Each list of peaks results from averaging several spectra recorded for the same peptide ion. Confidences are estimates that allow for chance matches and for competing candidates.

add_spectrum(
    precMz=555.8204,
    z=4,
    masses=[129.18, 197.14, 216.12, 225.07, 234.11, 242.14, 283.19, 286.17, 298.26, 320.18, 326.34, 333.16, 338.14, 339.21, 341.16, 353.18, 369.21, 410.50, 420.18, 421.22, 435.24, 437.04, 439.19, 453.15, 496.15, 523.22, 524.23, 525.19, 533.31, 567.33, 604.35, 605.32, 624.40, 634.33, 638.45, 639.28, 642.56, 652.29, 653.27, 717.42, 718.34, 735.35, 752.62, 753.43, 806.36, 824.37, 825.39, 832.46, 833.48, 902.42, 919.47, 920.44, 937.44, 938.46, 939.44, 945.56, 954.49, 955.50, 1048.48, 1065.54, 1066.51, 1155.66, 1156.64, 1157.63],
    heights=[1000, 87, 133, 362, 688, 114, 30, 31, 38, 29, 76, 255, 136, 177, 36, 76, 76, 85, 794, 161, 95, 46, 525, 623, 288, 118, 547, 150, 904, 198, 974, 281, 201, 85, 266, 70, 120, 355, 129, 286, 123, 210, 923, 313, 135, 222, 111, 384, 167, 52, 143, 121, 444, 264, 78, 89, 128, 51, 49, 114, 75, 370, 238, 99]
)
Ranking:
* HSLDAQTALKPLIDLALSVSK (prob. 99%)
Modified residues: none
Chemical formula: C99H170N26O31
Backbone bonds with an ion: 16 of 20
Order not shown by the fragments: H1-S2, T7-A8, P11-L12, S20-K21
Explained peaks:
- 197.14: a2
- 216.12: y2-H2O
- 225.07: b2
- 234.11: y2
- 320.18: b3-H2O
- 333.16: y3
- 338.14: b3
- 420.18: y4
- 421.22: y4 isotope
- 435.24: b4-H2O
- 453.15: b4
- 524.23: b5
- 525.19: b5 isotope
- 533.31: y5
- 604.35: y6
- 605.32: y6 isotope
- 634.33: b6-H2O or y12-NH3^2
- 638.45: b12^2
- 642.56: y12^2
- 652.29: b6
- 653.27: b6 isotope
- 717.42: y7
- 718.34: y7 isotope
- 735.35: b7-H2O
- 752.62: b14^2
- 806.36: b8-H2O
- 824.37: b8
- 825.39: b8 isotope
- 832.46: y8
- 833.48: y8 isotope
- 919.47: b9-H2O
- 937.44: b9
- 938.46: b9 isotope
- 945.56: y9
- 1048.48: b10-NH3
- 1065.54: b10
- 1066.51: b10 isotope
- 1155.66: y11
- 1156.64: y11 isotope

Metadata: The specimen is from Zea mays. MS/MS fragmentation: HCD. Fragments were measured at unit resolution, so match them within 0.5 m/z.